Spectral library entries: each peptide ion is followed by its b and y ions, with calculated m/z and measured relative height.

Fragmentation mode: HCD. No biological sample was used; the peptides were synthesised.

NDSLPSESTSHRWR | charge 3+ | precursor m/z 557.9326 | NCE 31
175.12	10 <y1>
230.08	130 <b2>
317.11	50 <b3>
465.24	30 <y7(2+)>
529.76	10 <y8(2+)>
573.28	50 <y9(2+)>
621.80	999 <y10(2+)>
678.34	130 <y11(2+)>
721.86	300 <y12(2+)>
779.37	60 <y13(2+)>

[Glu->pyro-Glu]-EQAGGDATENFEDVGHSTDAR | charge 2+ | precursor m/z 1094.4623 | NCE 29
175.12	150 <y1>
240.10	110 <b2>
246.16	999 <y2>
311.14	270 <b3>
361.18	110 <y3>
368.16	140 <b4>
425.18	140 <b5>
462.23	160 <y4>
540.20	549 <b6>
549.26	529 <y5>
611.24	310 <b7>
617.28	20 <y11(2+)>
674.30	60 <y12(2+)>
686.32	290 <y6>
712.29	200 <b8>
738.82	60 <y13(2+)>
743.34	959 <y7>
789.34	110 <y14(2+)>
824.86	300 <y15(2+)>
841.33	40 <b9>
842.41	589 <y8>
882.38	60 <y16(2+)>
910.89	70 <y17(2+)>
939.40	140 <y18(2+)>
955.38	30 <b10>
957.44	390 <y9>
974.92	100 <y19(2+)>
1086.48	559 <y10>
1102.44	220 <b11>
1231.49	30 <b12>
1233.55	290 <y11>
1347.59	350 <y12>
1476.64	220 <y13>
1577.68	160 <y14>
1639.66	40 <b16>
1648.72	50 <y15>
1726.69	20 <b17>
1763.75	20 <y16>
1877.79	10 <y18>
1942.77	80 <b19>

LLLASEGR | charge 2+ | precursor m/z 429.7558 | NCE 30
175.12	50 <y1>
227.18	310 <b2>
232.14	80 <y2>
316.67	10 <y6(2+)>
340.26	20 <b3>
361.18	20 <y3>
448.22	220 <y4>
519.25	480 <y5>
632.34	999 <y6>
745.42	140 <y7>

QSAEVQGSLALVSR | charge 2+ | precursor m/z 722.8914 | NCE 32
175.12	100 <y1>
216.10	160 <b2>
262.15	190 <y2>
287.14	110 <b3>
361.22	140 <y3>
416.18	160 <b4>
474.30	120 <y4>
515.25	70 <b5>
545.34	170 <y5>
658.42	130 <y6>
745.46	140 <y7>
802.48	889 <y8>
930.54	999 <y9>
1029.61	519 <y10>
1158.65	240 <y11>
1229.68	270 <y12>
1316.72	100 <y13>

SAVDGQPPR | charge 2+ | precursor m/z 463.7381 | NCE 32
159.08	350 <b2>
175.12	80 <y1>
258.14	50 <b3>
272.17	40 <y2>
369.22	470 <y3>
373.17	20 <b4>
497.28	50 <y4>
554.30	629 <y5>
669.33	999 <y6>
768.40	430 <y7>

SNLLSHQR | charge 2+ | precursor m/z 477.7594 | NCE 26
175.12	70 <y1>
202.08	839 <b2>
264.14	40 <y4(2+)>
303.18	130 <y2>
315.17	529 <b3>
320.68	70 <y5(2+)>
377.22	290 <y6(2+)>
428.25	60 <b4>
434.24	110 <y7(2+)>
440.24	270 <y3>
515.28	20 <b5>
527.27	999 <y4>
640.35	739 <y5>
652.34	20 <b6>
753.44	260 <y6>
780.40	20 <b7>

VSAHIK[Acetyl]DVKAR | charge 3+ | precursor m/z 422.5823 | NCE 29
175.12	100 <y1>
187.11	80 <b2>
187.63	10 <y3(2+)>
237.16	470 <y4(2+)>
246.16	180 <y2>
374.25	230 <y3>
379.73	80 <y6(2+)>
395.20	60 <b4>
436.27	220 <y7(2+)>
473.32	120 <y4>
504.80	659 <y8(2+)>
508.29	40 <b5>
540.32	360 <y9(2+)>
583.84	999 <y10(2+)>
588.35	170 <y5>
678.39	10 <b6>
758.45	320 <y6>
793.42	140 <b7>
871.54	320 <y7>

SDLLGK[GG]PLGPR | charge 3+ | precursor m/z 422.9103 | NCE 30
175.12	30 <y1>
203.07	130 <b2>
270.17	170 <y5(2+)>
272.17	40 <y2>
316.15	180 <b3>
329.19	250 <y3>
391.24	60 <y6(2+)>
419.75	30 <y7(2+)>
429.23	30 <b4>
442.28	150 <y4>
476.29	50 <y8(2+)>
539.33	999 <y5>
728.39	30 <b6>
781.47	30 <y6>
838.49	150 <y7>
951.57	20 <y8>

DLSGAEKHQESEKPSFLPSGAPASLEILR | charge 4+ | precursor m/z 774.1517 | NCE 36
175.12	150 <y1>
229.12	190 <b2>
288.20	40 <y2>
316.15	40 <b3>
373.17	10 <b4>
401.29	130 <y3>
444.21	40 <b5>
449.77	270 <y8(2+)>
530.33	150 <y4>
573.25	30 <b6>
605.84	40 <y12(2+)>
643.41	110 <y5>
656.29	30 <b12(2+)>
701.35	10 <b7>
720.34	40 <b13(2+)>
730.45	500 <y6>
768.87	20 <b14(2+)>
801.48	390 <y7>
838.41	10 <b8>
855.43	20 <b25(3+)>
885.92	30 <b16(2+)>
898.54	999 <y8>
942.46	70 <b17(2+)>
966.46	40 <b9>
969.57	40 <y9>
1026.59	130 <y10>
1095.51	40 <b10>
1098.53	30 <b21(2+)>
1113.63	160 <y11>
1182.54	20 <b11>
1210.68	270 <y12>
1311.58	70 <b12>
1439.68	30 <b13>

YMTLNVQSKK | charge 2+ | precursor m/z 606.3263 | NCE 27
147.11	70 <y1>
275.21	30 <y2>
295.11	340 <b2>
362.24	100 <y3>
396.16	180 <b3>
408.75	20 <y7(2+)>
459.27	450 <y8(2+)>
490.30	90 <y4>
509.24	10 <b4>
524.79	270 <y9(2+)>
623.29	20 <b5>
703.41	310 <y6>
722.35	30 <b6>
816.49	240 <y7>
850.41	20 <b7>
917.54	999 <y8>
1048.58	100 <y9>
1065.54	20 <b9>

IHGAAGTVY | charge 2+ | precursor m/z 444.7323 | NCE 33
182.08	999 <y1>
251.15	270 <b2>
281.15	70 <y2>
308.17	100 <b3>
379.21	170 <b4>
450.25	160 <b5>
507.27	150 <b6>
608.32	450 <b7>
707.38	120 <b8>

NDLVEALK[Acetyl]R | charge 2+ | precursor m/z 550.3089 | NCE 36
175.12	150 <y1>
230.08	579 <b2>
343.16	529 <b3>
345.22	70 <y2>
442.23	20 <b4>
458.31	110 <y3>
529.35	370 <y4>
658.39	999 <y5>
757.46	769 <y6>
870.54	260 <y7>
985.57	40 <y8>